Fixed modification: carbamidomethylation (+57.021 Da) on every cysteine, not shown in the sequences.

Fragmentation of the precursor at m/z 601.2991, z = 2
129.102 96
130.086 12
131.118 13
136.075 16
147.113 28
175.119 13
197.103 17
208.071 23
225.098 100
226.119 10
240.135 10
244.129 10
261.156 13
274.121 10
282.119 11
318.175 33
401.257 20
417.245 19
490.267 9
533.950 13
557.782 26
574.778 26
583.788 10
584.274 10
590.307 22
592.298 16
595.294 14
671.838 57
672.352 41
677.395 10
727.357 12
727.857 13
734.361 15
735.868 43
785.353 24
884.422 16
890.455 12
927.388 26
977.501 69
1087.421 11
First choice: SHGQDFLVGNK, probability 99%
Modifications: none
Formula: C52H80N16O17
Precursor error: -4.2 ppm
Share of listed intensity explained: 53%
Explained peaks: 129.102 is y1-18, 130.086 is y1-17, 147.113 is y1, 197.103 is a2, 225.098 is b2, 244.129 is y2-17, 261.156 is y2, 282.119 is b3, 318.175 is y3, 417.245 is y4, 557.782 is y10(2+), 592.298 is p-18(2+), 677.395 is y6, 785.353 is b7, 884.422 is b8, 977.501 is y9

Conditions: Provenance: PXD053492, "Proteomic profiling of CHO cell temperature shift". Sampled organism(s): Cricetulus griseus. Sample details: strain: CHO-K1 (monoclonal antibody producing); material: cells; medium: SFM-II; treatment: temperature shift to 31 °C. The proteins underwent trypsin digestion. The fragmentation method was HCD, and the measurements were made on Orbitrap Eclipse.